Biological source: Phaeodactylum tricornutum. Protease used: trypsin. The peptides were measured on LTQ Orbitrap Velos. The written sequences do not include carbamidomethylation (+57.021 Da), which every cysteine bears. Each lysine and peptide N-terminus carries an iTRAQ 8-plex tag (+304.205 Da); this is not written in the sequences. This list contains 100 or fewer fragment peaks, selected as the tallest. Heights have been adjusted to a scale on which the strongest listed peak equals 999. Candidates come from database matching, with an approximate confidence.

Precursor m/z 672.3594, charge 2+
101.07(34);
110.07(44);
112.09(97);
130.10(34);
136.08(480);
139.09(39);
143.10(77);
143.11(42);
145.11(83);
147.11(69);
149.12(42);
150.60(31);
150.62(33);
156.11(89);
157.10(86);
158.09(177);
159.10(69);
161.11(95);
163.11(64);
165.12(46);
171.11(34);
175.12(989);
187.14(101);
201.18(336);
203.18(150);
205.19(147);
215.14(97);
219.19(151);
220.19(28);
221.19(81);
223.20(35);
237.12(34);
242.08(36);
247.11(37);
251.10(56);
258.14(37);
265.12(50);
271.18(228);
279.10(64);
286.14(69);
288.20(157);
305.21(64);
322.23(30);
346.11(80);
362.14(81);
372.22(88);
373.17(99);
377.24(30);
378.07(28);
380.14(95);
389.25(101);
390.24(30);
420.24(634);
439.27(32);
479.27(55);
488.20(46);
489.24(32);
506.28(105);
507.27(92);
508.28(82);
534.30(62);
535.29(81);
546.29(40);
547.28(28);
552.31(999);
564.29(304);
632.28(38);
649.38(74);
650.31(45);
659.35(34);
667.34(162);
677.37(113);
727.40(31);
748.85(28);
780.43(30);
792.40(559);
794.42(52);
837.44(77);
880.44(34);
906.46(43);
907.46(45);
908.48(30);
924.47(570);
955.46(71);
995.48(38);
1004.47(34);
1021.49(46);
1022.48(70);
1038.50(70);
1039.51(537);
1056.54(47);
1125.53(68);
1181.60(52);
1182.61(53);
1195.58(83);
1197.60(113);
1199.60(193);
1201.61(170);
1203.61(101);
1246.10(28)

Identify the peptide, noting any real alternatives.
DSGIDYTLR (almost certain)

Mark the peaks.
112.09 imm(R-NH3); 136.08 imm(Y); 158.09 y1-NH3; 171.11 internal-GI; 175.12 y1; 187.14 internal-TL-CO; 215.14 internal-TL; 237.12 internal-YT-CO; 247.11 internal-YT-H2O; 251.10 internal-DY-CO; 258.14 internal-SGI; 265.12 internal-YT; 271.18 y2-NH3; 279.10 internal-DY; 286.14 internal-GID; 288.20 y2; 305.21 whole tag; 362.14 internal-DYT-H2O; 372.22 y3-NH3; 373.17 internal-SGID; 380.14 internal-DYT; 389.25 y3; 420.24 b1; 479.27 a2; 507.27 b2; 534.30 y4-H2O; 535.29 y4-NH3; 546.29 b3-H2O; 552.31 y4; 564.29 b3; 649.38 a4; 650.31 y5-NH3; 659.35 b4-H2O; 667.34 y5; 677.37 b4; 780.43 y6; 792.40 b5; 837.44 y7; 906.46 y8-H2O; 907.46 y8-NH3; 924.47 y8; 955.46 b6; 1038.50 b7-H2O

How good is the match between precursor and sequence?
m/z (calc) = 672.3591; error = +0.5 ppm.

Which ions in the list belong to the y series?
y1, y2, y3, y4, y5, y6, y7 and y8.

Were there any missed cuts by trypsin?
Missed sites: 0.